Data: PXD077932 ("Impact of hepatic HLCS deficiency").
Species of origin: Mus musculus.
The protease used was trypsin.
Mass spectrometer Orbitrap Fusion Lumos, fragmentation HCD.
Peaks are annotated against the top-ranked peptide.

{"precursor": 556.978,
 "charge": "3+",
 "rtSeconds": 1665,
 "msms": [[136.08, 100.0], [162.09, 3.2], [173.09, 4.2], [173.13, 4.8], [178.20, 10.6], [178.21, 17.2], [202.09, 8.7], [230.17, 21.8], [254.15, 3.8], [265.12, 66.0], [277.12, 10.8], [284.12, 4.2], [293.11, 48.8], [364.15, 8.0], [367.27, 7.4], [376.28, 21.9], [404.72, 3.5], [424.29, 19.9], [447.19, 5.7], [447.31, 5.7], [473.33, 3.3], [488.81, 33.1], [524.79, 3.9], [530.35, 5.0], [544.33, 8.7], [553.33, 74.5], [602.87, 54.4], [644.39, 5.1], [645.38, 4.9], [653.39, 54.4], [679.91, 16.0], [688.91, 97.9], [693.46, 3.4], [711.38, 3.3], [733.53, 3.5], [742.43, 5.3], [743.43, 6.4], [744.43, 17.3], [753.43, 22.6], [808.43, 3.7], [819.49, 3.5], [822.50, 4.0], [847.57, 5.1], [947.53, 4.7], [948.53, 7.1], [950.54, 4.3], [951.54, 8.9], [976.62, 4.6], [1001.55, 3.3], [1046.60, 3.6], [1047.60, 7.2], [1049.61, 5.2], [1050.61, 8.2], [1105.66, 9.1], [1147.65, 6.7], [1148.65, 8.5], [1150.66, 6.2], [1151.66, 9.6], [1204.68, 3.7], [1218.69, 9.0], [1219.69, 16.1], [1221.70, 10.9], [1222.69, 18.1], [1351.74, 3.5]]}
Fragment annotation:
- 136.08: imm(Y)
- 173.09: internal AT
- 230.17: tag ion
- 265.12: a2+
- 293.11: b2+
- 364.15: b3+
- 367.27: y2++
- 376.28: y1+
- 424.29: y3++
- 447.19: b4-H2O+
- 488.81: y4++
- 544.33: y5-H2O++
- 553.33: y5++
- 602.87: y6++
- 644.39: y7-H2O++
- 653.39: y7++
- 679.91: y8-H2O++
- 688.91: y8++
- 733.53: y2+
- 744.43: y9-H2O++
- 753.43: y9++
- 847.57: y3+
- 976.62: y4+
- 1105.66: y5+
Possible identities: {"YEATVEENK[TMT6plex]K[TMT6plex]": "confident, 99%"}
PTMs: a TMT 6/10/11-plex tag on K9 and a TMT 6/10/11-plex tag on K10 | Molecular formula: C68[13C]8H123N15[15N]2O24 | Matched intensity: 73% | Cleavages seen: 9 of 9 | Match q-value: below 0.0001 | Source protein: c-Myc-binding protein (Mycbp, Q9EQS3) | Taxon: Mus musculus | Precursor neutral mass: 1667.912 Da | Order taken from the database: none